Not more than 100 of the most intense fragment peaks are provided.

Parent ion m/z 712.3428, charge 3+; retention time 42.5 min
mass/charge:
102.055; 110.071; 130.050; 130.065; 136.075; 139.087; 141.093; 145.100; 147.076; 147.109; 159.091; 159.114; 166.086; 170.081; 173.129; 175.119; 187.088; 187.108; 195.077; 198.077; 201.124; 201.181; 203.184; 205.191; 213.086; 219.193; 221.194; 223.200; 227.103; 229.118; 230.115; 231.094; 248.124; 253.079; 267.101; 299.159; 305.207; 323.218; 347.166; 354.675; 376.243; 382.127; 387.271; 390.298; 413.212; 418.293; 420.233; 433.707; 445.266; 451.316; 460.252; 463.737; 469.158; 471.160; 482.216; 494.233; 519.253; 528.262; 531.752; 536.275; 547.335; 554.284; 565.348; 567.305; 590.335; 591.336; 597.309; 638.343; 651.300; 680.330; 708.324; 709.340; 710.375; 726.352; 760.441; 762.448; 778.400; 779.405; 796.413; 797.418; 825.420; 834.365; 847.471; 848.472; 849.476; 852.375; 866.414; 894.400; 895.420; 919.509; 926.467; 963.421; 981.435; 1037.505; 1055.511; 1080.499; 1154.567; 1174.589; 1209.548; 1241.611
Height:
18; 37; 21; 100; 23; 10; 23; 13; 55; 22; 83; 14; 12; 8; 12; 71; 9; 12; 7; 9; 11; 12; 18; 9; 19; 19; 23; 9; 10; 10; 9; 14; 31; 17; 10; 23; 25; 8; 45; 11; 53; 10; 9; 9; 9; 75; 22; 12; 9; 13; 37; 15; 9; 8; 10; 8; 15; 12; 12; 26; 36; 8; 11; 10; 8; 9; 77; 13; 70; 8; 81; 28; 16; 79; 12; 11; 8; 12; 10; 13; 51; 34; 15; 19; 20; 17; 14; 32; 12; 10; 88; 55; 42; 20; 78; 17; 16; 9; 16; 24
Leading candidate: unassigned
Neutral mass: 2134.007 Da

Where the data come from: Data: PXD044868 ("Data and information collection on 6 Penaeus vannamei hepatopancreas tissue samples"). The sample was sourced from Penaeus vannamei. Conditions of this sample: material: hepatopancreas; treatment: white spot syndrome virus infection; time: 12 h post infection. Protein digestion was performed with trypsin. The mass spectrometer used for acquisition was Q Exactive HF.